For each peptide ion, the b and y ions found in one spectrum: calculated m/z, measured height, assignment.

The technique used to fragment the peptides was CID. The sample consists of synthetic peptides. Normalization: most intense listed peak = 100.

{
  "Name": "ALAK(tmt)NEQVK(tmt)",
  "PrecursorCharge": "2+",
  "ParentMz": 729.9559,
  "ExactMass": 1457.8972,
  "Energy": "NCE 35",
  "ions": [[366.726,4,"y4++"],[376.276,100,"y1"],[423.748,5,"y5++"],[475.344,34,"y2"],[492.787,4,"b7++"],[542.322,5,"b8++"],[602.377,91,"y6++"],[603.403,62,"y3"],[613.423,55,"b4"],[637.895,95,"y7++"],[694.437,56,"y8++"],[732.445,4,"y4"],[846.488,50,"y5"],[856.509,35,"b6"],[984.568,46,"b7"],[1083.636,76,"b8"],[1203.746,1,"y6"]]
}

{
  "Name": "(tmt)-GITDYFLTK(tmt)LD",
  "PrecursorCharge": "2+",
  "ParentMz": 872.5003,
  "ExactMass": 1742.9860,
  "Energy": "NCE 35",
  "ions": [[287.192,6,"b1"],[400.276,12,"b2"],[501.323,6,"b3"],[604.387,11,"y3"],[616.350,100,"b4"],[672.866,1,"y9++"],[705.434,22,"y4"],[729.408,1,"y10++"],[749.440,89,"b9++"],[779.414,19,"b5"],[805.982,88,"b10++"],[818.518,25,"y5"],[926.482,25,"b6"],[965.587,19,"y6"],[1039.566,25,"b7"],[1128.650,85,"y7"],[1140.614,10,"b8"],[1243.677,13,"y8"],[1344.725,21,"y9"],[1457.809,4,"y10"]]
}

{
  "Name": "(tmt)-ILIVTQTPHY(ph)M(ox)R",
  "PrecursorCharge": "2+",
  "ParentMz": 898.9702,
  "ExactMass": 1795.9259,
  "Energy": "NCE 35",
  "ions": [[322.154,2,"y2"],[343.254,48,"b1"],[450.675,2,"y6++"],[456.338,70,"b2"],[514.705,4,"y7++"],[565.184,38,"y3"],[569.422,100,"b3"],[614.763,5,"y9++"],[616.882,5,"b9++"],[668.491,89,"b4"],[671.305,5,"y10++"],[702.243,12,"y4"],[727.847,7,"y11++"],[738.397,10,"b10++"],[769.539,41,"b5"],[799.296,79,"y5"],[811.914,16,"b11++"],[900.343,2,"y6"],[998.645,87,"b7"],[1028.402,3,"y7"],[1095.698,6,"b8"],[1129.450,53,"y8"],[1228.518,46,"y9"],[1232.756,11,"b9"],[1341.602,22,"y10"],[1454.686,25,"y11"],[1475.786,8,"b10"],[1622.822,12,"b11"]]
}

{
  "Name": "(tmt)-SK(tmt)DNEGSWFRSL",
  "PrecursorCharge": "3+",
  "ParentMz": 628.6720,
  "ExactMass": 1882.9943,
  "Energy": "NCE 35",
  "ions": [[317.202,1,"b1"],[337.734,3,"b2++"],[395.247,100,"b3++"],[452.269,11,"b4++"],[516.790,29,"b5++"],[522.303,3,"y4"],[545.301,7,"b6++"],[588.817,12,"b7++"],[681.856,21,"b8++"],[708.383,4,"y5"],[755.391,16,"b9++"],[784.407,5,"y11++"],[789.487,3,"b3"],[795.415,3,"y6"],[852.436,17,"y7"],[981.479,3,"y8"],[1095.522,30,"y9"]]
}

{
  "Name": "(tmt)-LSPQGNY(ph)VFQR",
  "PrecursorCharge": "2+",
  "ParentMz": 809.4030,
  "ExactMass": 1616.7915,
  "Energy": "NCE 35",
  "ions": [[303.178,4,"y2"],[343.254,45,"b1"],[430.286,67,"b2"],[450.246,12,"y3"],[527.339,10,"b3"],[546.237,2,"y8++"],[549.314,9,"y4"],[594.763,7,"y9++"],[638.280,9,"y10++"],[655.398,28,"b4"],[712.419,9,"b5"],[792.344,21,"y5"],[826.462,10,"b6"],[906.387,7,"y6"],[963.408,48,"y7"],[1069.492,13,"b7"],[1091.467,12,"y8"],[1168.560,25,"b8"],[1188.520,100,"y9"],[1275.552,38,"y10"],[1315.629,14,"b9"],[1443.687,26,"b10"]]
}

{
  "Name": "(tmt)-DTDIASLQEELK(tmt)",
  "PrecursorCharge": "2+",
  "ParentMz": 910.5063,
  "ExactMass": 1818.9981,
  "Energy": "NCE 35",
  "ions": [[345.197,12,"b1"],[376.276,19,"y1"],[446.245,5,"b2"],[489.360,23,"y2"],[561.272,100,"b3"],[618.402,18,"y3"],[674.356,26,"b4"],[745.393,31,"b5"],[747.445,18,"y4"],[832.425,20,"b6"],[875.504,18,"y5"],[945.509,9,"b7"],[988.588,18,"y6"],[1073.568,14,"b8"],[1075.620,37,"y7"],[1146.657,38,"y8"],[1202.610,14,"b9"],[1259.741,53,"y9"],[1331.653,19,"b10"],[1374.768,6,"y10"],[1444.737,10,"b11"],[1475.815,10,"y11"]]
}

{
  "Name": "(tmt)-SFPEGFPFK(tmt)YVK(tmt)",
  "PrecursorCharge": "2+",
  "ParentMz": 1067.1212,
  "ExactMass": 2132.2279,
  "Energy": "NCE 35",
  "ions": [[317.202,8,"b1"],[376.276,18,"y1"],[464.271,32,"b2"],[475.344,10,"y2"],[620.397,19,"y6++"],[638.407,22,"y3"],[690.366,33,"b4"],[693.931,3,"y7++"],[722.442,28,"y8++"],[747.387,20,"b5"],[748.421,15,"b9++"],[786.963,2,"y9++"],[829.953,27,"b10++"],[835.490,58,"y10++"],[879.487,31,"b11++"],[894.456,55,"b6"],[909.024,41,"y11++"],[991.509,7,"b7"],[995.665,18,"y4"],[1138.577,6,"b8"],[1142.734,3,"y5"],[1239.786,100,"y6"],[1386.855,7,"y7"],[1443.876,38,"y8"],[1495.835,11,"b9"],[1572.919,4,"y9"],[1658.898,7,"b10"],[1669.972,56,"y10"],[1757.967,20,"b11"],[1817.040,8,"y11"]]
}

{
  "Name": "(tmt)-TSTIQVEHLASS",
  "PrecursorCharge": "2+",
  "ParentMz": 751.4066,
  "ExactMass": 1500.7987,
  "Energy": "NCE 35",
  "ions": [[322.156,1,"y6++"],[514.262,7,"y5"],[519.298,2,"b3"],[563.309,100,"b8++"],[619.851,88,"b9++"],[632.382,5,"b4"],[643.305,4,"y6"],[655.369,77,"b10++"],[698.885,47,"b11++"],[742.373,18,"y7"],[760.440,9,"b5"],[859.509,14,"b6"],[870.432,1,"y8"],[988.551,35,"b7"],[1125.610,4,"b8"]]
}

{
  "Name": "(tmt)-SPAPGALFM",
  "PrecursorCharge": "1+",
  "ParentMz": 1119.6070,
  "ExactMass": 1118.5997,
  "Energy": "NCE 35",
  "ions": [[317.202,4,"b1"],[410.211,2,"y3"],[414.255,2,"b2"],[485.292,57,"b3"],[538.269,2,"y5"],[582.345,2,"b4"],[635.322,100,"y6"],[639.366,15,"b5"],[706.359,5,"y7"],[710.403,67,"b6"],[803.412,83,"y8"],[823.488,97,"b7"],[970.556,97,"b8"]]
}

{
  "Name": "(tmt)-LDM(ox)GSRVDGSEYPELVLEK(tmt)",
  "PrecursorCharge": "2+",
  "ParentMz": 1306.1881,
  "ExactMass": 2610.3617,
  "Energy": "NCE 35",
  "ions": [[458.281,6,"b2"],[618.402,17,"y3"],[830.555,11,"y5"],[1056.650,33,"y7"],[1077.551,50,"y17++"],[1118.554,11,"b18++"],[1119.567,61,"b8"],[1219.714,17,"y8"],[1392.663,6,"b11"],[1492.810,100,"y11"],[1555.726,11,"b12"]]
}

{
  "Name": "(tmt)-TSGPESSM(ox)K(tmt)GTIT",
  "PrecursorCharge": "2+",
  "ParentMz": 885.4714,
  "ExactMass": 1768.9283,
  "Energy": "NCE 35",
  "ions": [[331.218,9,"b1"],[418.250,10,"b2"],[475.271,10,"b3"],[676.850,3,"y11++"],[690.366,12,"b9++"],[701.367,37,"b5"],[718.876,9,"b10++"],[720.366,1,"y12++"],[748.477,11,"y5"],[769.400,49,"b11++"],[788.399,11,"b6"],[825.942,100,"b12++"],[875.431,4,"b7"],[895.512,2,"y6"],[982.544,4,"y7"],[1022.466,3,"b8"],[1069.576,19,"y8"],[1295.671,7,"y10"],[1352.693,8,"y11"],[1439.725,10,"y12"]]
}

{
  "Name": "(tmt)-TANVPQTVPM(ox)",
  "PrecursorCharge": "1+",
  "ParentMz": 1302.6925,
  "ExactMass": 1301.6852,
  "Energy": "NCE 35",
  "ions": [[516.298,7,"b3"],[615.366,25,"b4"],[688.333,4,"y6"],[840.478,4,"b6"],[941.525,16,"b7"],[1040.594,100,"b8"],[1137.646,2,"b9"]]
}

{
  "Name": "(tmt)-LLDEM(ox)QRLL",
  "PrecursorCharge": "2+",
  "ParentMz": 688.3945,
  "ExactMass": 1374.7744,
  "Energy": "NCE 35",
  "ions": [[566.305,22,"b7++"],[571.365,100,"b3"],[622.847,22,"b8++"],[700.408,11,"b4"],[805.424,56,"y6"]]
}

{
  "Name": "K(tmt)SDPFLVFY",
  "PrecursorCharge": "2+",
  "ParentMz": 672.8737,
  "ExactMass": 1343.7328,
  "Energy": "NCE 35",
  "ions": [[329.150,32,"y2"],[402.726,2,"b5++"],[428.218,12,"y3"],[445.297,1,"b2"],[459.268,6,"b6++"],[508.803,51,"b7++"],[541.302,12,"y4"],[560.324,10,"b3"],[582.337,100,"b8++"],[785.423,2,"y6"],[804.445,2,"b5"],[900.450,2,"y7"],[917.529,9,"b6"],[1016.598,34,"b7"]]
}